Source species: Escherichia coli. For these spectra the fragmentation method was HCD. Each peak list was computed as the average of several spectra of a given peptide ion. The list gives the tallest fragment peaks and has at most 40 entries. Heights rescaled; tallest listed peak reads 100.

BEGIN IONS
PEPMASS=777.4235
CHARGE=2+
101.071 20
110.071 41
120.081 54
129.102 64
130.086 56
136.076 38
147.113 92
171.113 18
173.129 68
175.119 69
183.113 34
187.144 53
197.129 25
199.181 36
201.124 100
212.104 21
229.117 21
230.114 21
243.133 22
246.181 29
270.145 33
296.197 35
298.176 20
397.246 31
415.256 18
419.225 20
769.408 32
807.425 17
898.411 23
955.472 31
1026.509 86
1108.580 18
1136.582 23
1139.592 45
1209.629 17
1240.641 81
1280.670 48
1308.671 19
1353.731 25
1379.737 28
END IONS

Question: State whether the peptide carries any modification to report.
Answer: Yes, the following: a sodium ion in place of a proton on E11.

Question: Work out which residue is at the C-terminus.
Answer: Lysine [K].

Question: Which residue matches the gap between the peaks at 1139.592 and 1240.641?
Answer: That is a gap of 101.049, so it matches threonine (T) (residue mass 101.048).

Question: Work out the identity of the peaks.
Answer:
147.113  y1+
246.181  y2+
769.408  y7+
955.472  y9+
1026.509  y10+
1139.592  y11+
1240.641  y12+
1353.731  y13+
201.124  b2+
415.256  b4+
1136.582  b11+
1308.671  b13+
129.102  y1-H2O+
130.086  y1-NH3+
183.113  b2-H2O+
296.197  b3-H2O+
397.246  b4-H2O+
173.129  a2+
1108.580  a11+
1280.670  a13+
171.113  internal AV

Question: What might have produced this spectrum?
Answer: VTITIAADSIETAVK, carrying a sodium ion in place of a proton (+21.982 Da) at an undetermined site
How sure: firm

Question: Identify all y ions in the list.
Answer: y1, y2, y7, y9, y10, y11, y12 and y13.